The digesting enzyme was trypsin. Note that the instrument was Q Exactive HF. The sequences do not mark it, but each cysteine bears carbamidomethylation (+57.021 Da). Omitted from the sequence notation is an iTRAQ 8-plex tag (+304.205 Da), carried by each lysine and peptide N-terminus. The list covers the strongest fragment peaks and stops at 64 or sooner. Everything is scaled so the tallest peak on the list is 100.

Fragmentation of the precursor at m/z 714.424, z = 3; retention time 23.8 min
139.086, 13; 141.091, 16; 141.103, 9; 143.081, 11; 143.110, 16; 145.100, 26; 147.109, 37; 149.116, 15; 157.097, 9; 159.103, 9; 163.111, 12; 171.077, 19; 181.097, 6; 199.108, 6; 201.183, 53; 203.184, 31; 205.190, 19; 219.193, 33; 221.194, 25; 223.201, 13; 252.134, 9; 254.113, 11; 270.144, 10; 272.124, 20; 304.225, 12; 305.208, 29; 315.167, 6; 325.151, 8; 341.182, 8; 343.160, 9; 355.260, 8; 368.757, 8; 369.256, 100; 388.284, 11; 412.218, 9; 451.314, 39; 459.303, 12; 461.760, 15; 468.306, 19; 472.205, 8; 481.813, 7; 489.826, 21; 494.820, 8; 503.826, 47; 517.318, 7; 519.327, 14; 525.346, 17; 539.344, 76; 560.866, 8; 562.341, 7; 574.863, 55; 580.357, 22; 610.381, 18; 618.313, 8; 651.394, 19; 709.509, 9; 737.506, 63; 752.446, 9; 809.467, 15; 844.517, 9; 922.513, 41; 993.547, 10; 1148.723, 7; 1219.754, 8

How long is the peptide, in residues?
It has 13 residues.

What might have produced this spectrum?
KPTAAAAP(ox)GTAEK (confidence 90%)

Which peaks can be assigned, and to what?
369.256 -> b1(2+) | 539.344 -> b5(2+) | 737.506 -> b1 | 574.863 -> b6(2+) | 503.826 -> b4(2+) | 922.513 -> y6 | 451.314 -> y1 | 305.208 -> intact tag | 580.357 -> y2 | 272.124 -> int P(ox)GT | 171.077 -> int P(ox)G | 468.306 -> b3(2+) | 651.394 -> y3 | 610.381 -> b7(2+) | 461.760 -> y6(2+) | 809.467 -> y5 | 459.303 -> b3-18(2+) | 254.113 -> int P(ox)GT-18 | 143.081 -> int AA | 270.144 -> int PTA | 993.547 -> y7 | 752.446 -> y4 | 343.160 -> int AP(ox)GT | 252.134 -> int PTA-18 | 412.218 -> int PTAAA | 709.509 -> a1 | 1219.754 -> b7 | 472.205 -> int P(ox)GTAE | 341.182 -> int PTAA | 494.820 -> b4-18(2+) | 1148.723 -> b6 | 562.341 -> y2-18 | 315.167 -> int TAAA | 181.097 -> int PT-18 | 199.108 -> int PT

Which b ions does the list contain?
b1, b3, b4, b5, b6 and b7.

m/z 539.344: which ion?
That's b5(2+) at m/z 539.344, in other words the first 5 residues (KPTAA), charge 2+.